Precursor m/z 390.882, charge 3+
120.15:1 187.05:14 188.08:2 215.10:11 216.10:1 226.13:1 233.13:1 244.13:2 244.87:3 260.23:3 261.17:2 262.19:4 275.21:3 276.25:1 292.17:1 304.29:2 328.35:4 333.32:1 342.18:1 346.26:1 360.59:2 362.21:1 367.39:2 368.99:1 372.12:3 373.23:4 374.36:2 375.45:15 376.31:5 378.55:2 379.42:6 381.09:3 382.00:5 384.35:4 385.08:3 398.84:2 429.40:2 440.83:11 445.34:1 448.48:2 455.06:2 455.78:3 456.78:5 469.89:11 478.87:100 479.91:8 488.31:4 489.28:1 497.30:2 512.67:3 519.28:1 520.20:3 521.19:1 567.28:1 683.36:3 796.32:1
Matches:
* DVVHTMILSR (confidence 0.99)
Chemical formula: C50H87N15O15S
Neutral mass: 1169.624 Da
Residues whose order the peaks leave open: D1-V2, H4-M6, S9-R10
Peaks accounted for: 262.19 (y2 +SR), 375.45 (y3 +L), 488.31 (y4 +I), 244.87 (y4++), 429.40 (y7++ +HTM), 478.87 (y8++ +V), 215.10 (b2 +DV), 683.36 (b6), 398.84 (b7++ +I), 244.13 (y2-H2O), 469.89 (y8-H2O++), 187.05 (a2), 376.31 (y3 13C), 489.28 (y4 13C)

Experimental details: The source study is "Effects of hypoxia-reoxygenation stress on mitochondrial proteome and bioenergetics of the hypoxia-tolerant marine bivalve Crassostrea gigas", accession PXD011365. Sample: Magallana gigas. Conditions of this sample: material: gill mitochondria; extract: phosphoprotein-enriched mitochondrial proteins. For digestion, trypsin was used. The fragment scans are low resolution (about ±0.5 m/z).